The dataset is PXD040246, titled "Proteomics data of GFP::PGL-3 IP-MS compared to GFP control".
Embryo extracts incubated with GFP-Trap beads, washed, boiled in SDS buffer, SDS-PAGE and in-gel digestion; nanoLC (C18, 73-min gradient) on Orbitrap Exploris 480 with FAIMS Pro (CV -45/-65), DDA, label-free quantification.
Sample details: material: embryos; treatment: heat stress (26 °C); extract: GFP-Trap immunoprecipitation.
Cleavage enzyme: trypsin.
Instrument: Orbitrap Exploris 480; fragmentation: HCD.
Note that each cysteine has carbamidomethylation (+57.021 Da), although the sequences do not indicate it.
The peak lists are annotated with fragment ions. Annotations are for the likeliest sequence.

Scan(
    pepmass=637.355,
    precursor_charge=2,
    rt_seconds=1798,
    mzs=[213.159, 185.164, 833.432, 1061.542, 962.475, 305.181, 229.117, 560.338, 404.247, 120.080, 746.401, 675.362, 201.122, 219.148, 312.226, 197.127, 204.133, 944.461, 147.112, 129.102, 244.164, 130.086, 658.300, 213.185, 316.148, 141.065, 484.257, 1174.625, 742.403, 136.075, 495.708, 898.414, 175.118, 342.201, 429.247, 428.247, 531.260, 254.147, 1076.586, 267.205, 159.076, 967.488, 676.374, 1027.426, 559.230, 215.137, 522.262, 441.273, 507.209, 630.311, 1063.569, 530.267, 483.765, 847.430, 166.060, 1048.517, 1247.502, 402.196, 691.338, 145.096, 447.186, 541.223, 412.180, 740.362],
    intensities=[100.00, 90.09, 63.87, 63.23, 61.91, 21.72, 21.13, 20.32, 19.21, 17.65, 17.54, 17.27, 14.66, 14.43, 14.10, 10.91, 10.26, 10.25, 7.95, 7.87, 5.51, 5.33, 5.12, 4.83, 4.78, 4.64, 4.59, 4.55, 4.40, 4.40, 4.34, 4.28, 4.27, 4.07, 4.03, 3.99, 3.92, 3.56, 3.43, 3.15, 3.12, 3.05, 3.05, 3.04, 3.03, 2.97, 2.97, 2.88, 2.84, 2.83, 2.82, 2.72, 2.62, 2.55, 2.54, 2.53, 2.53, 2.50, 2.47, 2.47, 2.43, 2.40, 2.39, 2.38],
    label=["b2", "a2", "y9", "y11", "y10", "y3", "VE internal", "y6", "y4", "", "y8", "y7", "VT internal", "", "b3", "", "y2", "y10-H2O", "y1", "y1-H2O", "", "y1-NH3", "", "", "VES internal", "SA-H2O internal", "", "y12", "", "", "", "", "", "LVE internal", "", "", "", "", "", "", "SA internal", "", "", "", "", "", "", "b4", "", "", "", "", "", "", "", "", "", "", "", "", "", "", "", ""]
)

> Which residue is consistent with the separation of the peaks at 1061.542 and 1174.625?
Peak-to-peak difference 113.083; matches leucine or isoleucine (L/I), residue mass 113.084.

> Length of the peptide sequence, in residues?
Peptide length = 13 residues.

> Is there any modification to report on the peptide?
No, there is none to report.

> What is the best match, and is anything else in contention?
1. VLVESADGVVTGK | 99%

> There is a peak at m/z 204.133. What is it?
Identity of m/z 204.133: y2 - the last 2 residues (GK), charge 1+.